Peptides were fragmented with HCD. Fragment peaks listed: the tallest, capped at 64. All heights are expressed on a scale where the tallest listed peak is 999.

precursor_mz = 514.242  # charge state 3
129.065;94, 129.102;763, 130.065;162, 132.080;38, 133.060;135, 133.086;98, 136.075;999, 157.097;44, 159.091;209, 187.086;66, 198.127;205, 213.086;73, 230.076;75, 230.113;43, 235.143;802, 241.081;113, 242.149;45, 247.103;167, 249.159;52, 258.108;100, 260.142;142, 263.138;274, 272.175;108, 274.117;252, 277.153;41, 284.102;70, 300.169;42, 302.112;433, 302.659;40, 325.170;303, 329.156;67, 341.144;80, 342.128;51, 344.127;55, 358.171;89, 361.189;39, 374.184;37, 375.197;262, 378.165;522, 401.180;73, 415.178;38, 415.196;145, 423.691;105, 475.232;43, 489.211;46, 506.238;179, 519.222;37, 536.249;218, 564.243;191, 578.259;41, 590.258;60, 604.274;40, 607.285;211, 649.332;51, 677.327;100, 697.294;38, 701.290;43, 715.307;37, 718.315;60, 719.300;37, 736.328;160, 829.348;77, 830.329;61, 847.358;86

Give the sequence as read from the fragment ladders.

The precursor has m/z 514.242 and charge 3+, which gives a neutral mass of 1539.704 Da.

Series: y; read from: C-terminus; start: water plus a proton (19.018):
y1 133.060: +114.042 = N
y2 247.103: +114.043 = N
y3 375.197: +128.094 = K
y4 506.238: +131.041 = M
y5 607.285: +101.047 = T
y6 736.328: +129.043 = E
MH+ exceeds the last y ion by 804.38, corresponding to an unread stretch

b series (read from the N-terminus; start 1.007, a proton):
b2 263.138: +262.131 = tentatively V + Y, order unknown
b3 378.165: +115.027 = D
b4 564.243: +186.078 = W
b5 677.327: +113.084 = L/I

From b 677.327, y 736.328 and the neutral mass: 128.06 = Q

Putting the steps together: <262.131>DWLQETMKNN. This is not a full sequence. L stands for leucine or isoleucine, which have the same mass.

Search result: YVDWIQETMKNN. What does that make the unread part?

262.131: YV, 262.132 by calculation
The whole peptide comes to 1539.703 Da, against 1539.704 measured.

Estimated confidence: 0.99
Peak assignments: y1 at 133.06; Imm-Y at 136.08; Imm-W at 159.09; y2-NH3 at 230.08; int(QE-CO) at 230.11; a2 at 235.14; int(IQ) at 242.15; y2 at 247.10; int(QE) at 258.11; int(MK) at 260.14; b2 at 263.14; int(WI-CO) at 272.18; int(DW-CO) at 274.12; int(WI) at 300.17; int(DW) at 302.11; y3-NH3 at 358.17; int(TMK) at 361.19; int(MKN) at 374.18; y3 at 375.20; b3 at 378.17; int(VDW) at 401.18; int(DWI) at 415.20; y7-H2O++ at 423.69; int(TMKN) at 475.23; y4-NH3 at 489.21; y4 at 506.24; a4 at 536.25; b4 at 564.24; y5-NH3 at 590.26; y5 at 607.29; a5 at 649.33; b5 at 677.33; y6-H2O at 718.32; y6-NH3 at 719.30; y6 at 736.33; y7-NH3 at 847.36